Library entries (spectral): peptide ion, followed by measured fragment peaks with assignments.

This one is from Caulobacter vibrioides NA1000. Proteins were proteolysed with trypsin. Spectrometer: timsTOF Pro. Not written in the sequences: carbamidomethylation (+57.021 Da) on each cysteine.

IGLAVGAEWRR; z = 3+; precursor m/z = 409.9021
197.148;652
242.629;564
259.154;830 <y3 2+>
284.181;540
294.098;524
296.198;475
297.169;677
301.179;612
311.062;459
312.642;556
313.224;1055
334.030;652
341.205;943
346.158;516
367.256;500
370.212;459
371.209;435
413.100;451
428.728;1177 <y7-NH3 2+>
437.232;588 <y7 2+>
455.238;629
455.738;652
456.276;951
459.193;580
463.755;435 <y8-H2O 2+>
464.741;677
472.227;532 <EWR internal>
472.754;1862 <y8 2+>
482.277;435
500.265;927 <y3-NH3>
509.276;435
517.295;725 <y3>
529.293;1902 <y9 2+>
536.344;443
540.286;757
557.422;588
557.789;596
558.683;467
572.304;492
600.293;435
605.320;427
611.308;580
618.286;516
618.308;1949
629.316;435 <y4-NH3>
691.261;427
700.352;1193 <y5-NH3>
704.346;693
712.341;451
714.369;878
717.373;1039 <y5>
732.362;475
732.383;1047
757.370;3979 <y6-NH3>
774.401;2651 <y6>
790.401;451
833.445;427
848.421;508
856.441;2942 <y7-NH3>
927.472;1685 <y8-NH3>
940.489;693
944.501;1201 <y8>
958.517;652
1114.611;10000 <y10>
Posterior probability: 99%

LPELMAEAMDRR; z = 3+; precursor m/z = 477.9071
213.089;1854
227.102;3760
244.128;2585
272.130;1775
318.598;1906
324.664;4255 <y5 2+>
331.220;3733 <y2>
339.248;2219
343.142;1724
350.559;1827
359.117;1593
370.169;1566
370.703;2428
377.050;1724
390.132;1775
394.181;1775
404.172;1279
408.264;1619
413.722;1724
418.665;2690
419.216;1515
424.700;1541 <y7 2+>
425.702;1671
426.255;1958
427.128;1332
427.246;1279
429.202;1462
439.675;1541
447.225;1305
447.249;1279
456.662;2010
459.743;2063
470.250;1958
472.234;1462 <precursor-NH3 3+>
474.825;1593
485.119;1541
490.224;2167 <y8 2+>
518.187;2532
532.189;1357
538.264;1357 <y9-NH3 2+>
539.036;1515
546.758;2428 <y9 2+>
565.290;1566
569.284;1593
573.319;1515
590.259;1646
591.248;1410
603.786;1541
611.289;5664 <y10 2+>
611.785;7388
634.280;1488
641.796;1515
659.818;10000 <y11 2+>
661.327;1541
668.350;1541
674.292;1697
760.345;2089 <y6-NH3>
772.425;1332
787.408;1488
823.436;1671
831.375;2793 <y7-NH3>
849.394;1906
854.377;1332
861.445;1646
Posterior probability: 99%

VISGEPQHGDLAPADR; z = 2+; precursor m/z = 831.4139
423.200;148 <HGDL internal>
458.234;356 <y4>
476.234;169 <y9 2+>
486.253;198 <b5>
529.274;156 <y5>
589.780;109
642.356;231 <y6>
653.315;120 <y12 2+>
682.830;106
757.382;163 <y7>
814.402;453 <y8>
848.428;219 <b8>
951.465;283 <y9>
1020.476;147 <b10>
1176.576;1710 <y11>
1178.570;106
1205.593;101
1449.672;459 <y14>
1451.679;177
1644.803;271
1661.823;10000 <precursor>
Posterior probability: 99%

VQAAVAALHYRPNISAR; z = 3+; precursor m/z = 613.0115
228.135;722 <b2>
244.091;168
272.167;168
299.168;984 <b3>
313.185;241 <AAVA internal>
353.180;178 <b4-NH3>
370.207;696 <b4>
379.209;184
380.192;371
384.229;257
432.667;195
447.691;160
456.929;199
514.730;225
526.297;260
540.964;166
557.282;180
557.300;403 <y9 2+>
557.781;209
563.328;158
568.309;201
574.982;294
580.329;184
589.786;158
599.242;239
601.669;335
608.945;191
632.681;203
649.360;854 <y11 2+>
657.362;264 <y6>
657.384;209
658.378;201
684.881;1924 <y12 2+>
734.406;1218 <y13 2+>
734.929;393
735.392;227
736.352;195
761.391;158
775.059;172
784.052;164
795.432;695
805.414;215
805.450;4937 <y15 2+>
847.442;280
849.432;186
852.454;253
959.512;180 <y8-NH3>
977.506;541
1096.553;316 <y9-NH3>
1208.620;391
1225.665;2032
1226.630;1511
1227.599;643
1351.730;576 <y12-NH3>
1369.753;2688
1468.831;1012
1538.847;3464 <y14>
1540.864;1431
1591.867;1401 <b15>
1609.892;10000 <y15>
1612.896;499
1719.936;3677 <y16-H2O>
1737.963;635 <y16>
1838.032;610
Posterior probability: 99%